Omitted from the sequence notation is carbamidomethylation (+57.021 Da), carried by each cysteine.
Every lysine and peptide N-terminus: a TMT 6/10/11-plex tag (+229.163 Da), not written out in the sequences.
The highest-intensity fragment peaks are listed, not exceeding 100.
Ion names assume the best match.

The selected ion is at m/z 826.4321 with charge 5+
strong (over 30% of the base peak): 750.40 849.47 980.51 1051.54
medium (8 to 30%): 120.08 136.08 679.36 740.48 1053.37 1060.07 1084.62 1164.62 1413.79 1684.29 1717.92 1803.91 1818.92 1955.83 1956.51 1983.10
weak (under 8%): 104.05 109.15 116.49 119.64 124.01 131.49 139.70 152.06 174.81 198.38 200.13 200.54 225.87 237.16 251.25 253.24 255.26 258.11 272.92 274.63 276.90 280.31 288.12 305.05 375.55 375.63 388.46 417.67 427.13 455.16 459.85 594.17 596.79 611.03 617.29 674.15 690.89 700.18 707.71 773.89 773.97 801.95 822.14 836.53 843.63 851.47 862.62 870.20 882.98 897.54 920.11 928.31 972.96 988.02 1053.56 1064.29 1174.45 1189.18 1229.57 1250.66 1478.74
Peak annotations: 740.48: y_4 | 1084.62: y_7 | 679.36: b_4 | 750.40: b_5 | 849.47: b_6 | 980.51: b_7 | 1051.54: b_8 | 1164.62: b_9 | 836.53: y_5-NH3 | 258.11: int. QE | 288.12: int. EAS | 104.05: imm(M) | 120.08: imm(F) | 136.08: imm(Y)
Putative peptide: FQSSAVMALQEASEAYLVGLFEDTNLCAIHAKR - fairly high, 90%
PTMs: only the fixed ones
Molecular formula: C177[13C]8H293N45[15N]2O55S2
Mass error: +0.4 ppm
Bonds covered: 8 of 32
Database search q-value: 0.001
Observed mass: 4127.124 Da

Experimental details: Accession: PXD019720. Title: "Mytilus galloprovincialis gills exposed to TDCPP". Sample: Mytilus galloprovincialis. Sample conditions: run type: fraction series; material: gills; mixed conditions: control, solvent control (acetone) and TDCPP 10 µg/L at 7 and 28 days; extract: high pH reversed-phase peptide fraction; fraction: fraction 8. The digestion used trypsin. Tandem mass spectra were obtained on LTQ Orbitrap Elite.